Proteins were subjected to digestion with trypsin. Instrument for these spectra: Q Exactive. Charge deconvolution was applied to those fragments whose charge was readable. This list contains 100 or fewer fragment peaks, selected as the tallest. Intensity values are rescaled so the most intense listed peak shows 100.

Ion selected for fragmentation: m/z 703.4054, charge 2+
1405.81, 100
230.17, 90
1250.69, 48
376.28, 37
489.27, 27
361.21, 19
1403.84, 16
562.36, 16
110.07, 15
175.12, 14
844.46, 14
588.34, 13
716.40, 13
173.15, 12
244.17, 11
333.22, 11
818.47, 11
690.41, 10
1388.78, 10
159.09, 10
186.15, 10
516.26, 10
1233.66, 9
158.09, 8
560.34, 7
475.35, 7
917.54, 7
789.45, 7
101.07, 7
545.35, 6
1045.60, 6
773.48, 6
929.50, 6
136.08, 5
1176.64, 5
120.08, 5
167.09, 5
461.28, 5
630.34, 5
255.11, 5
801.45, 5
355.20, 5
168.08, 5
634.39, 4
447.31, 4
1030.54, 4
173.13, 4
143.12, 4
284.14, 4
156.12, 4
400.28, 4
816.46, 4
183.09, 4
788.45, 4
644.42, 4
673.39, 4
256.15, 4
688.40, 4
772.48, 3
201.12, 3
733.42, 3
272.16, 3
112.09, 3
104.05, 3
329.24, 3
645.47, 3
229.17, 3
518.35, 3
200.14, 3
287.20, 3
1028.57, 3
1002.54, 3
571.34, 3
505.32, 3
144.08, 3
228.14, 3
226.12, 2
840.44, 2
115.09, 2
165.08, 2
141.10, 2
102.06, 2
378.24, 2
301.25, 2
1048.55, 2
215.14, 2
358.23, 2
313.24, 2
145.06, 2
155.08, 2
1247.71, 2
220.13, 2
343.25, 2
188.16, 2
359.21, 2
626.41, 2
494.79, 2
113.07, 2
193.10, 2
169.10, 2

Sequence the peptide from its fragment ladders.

Precursor neutral mass is 1404.796 Da (m/z 703.4054, charge state 2+).

y ions in order from the C-terminus, measured from water plus a proton (19.018):
y1 376.28: +357.26 = K(+229.16)
y2 562.36: +186.08 = W
y3 690.41: +128.05 = Q
y4 818.47: +128.06 = Q
y5 917.54: +99.07 = V
y6 1045.60: +128.06 = Q
The whole peptide (MH+) lies 360.20 above the last y ion, matching M with the terminal +229.16

b ladder from the N-terminus, baseline proton = 1.007:
b1 361.21: +360.20 = M with the terminal +229.16
b2 489.27: +128.06 = Q
b3 588.34: +99.07 = V
b4 716.40: +128.06 = Q
b5 844.46: +128.06 = Q
b6 1030.54: +186.08 = W
Going from the last b ion to the whole peptide (MH+ minus water): 357.25 = K(+229.16)

(tmt)-MQVQQWK(tmt) is the matched peptide, and its calculated mass is 1404.795 Da.

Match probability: 99%
Fragment annotation: 101.07 imm(Q), 104.05 imm(M), 159.09 imm(W), 230.17 intact tag, 333.22 a1, 361.21 b1, 376.28 y1, 461.28 a2, 489.27 b2, 560.34 a3, 562.36 y2, 588.34 b3, 673.39 y3-17, 688.40 a4, 690.41 y3, 716.40 b4, 801.45 y4-17, 816.46 a5, 818.47 y4, 844.46 b5, 917.54 y5, 1002.54 a6, 1028.57 y6-17, 1030.54 b6, 1045.60 y6, 1405.81 prec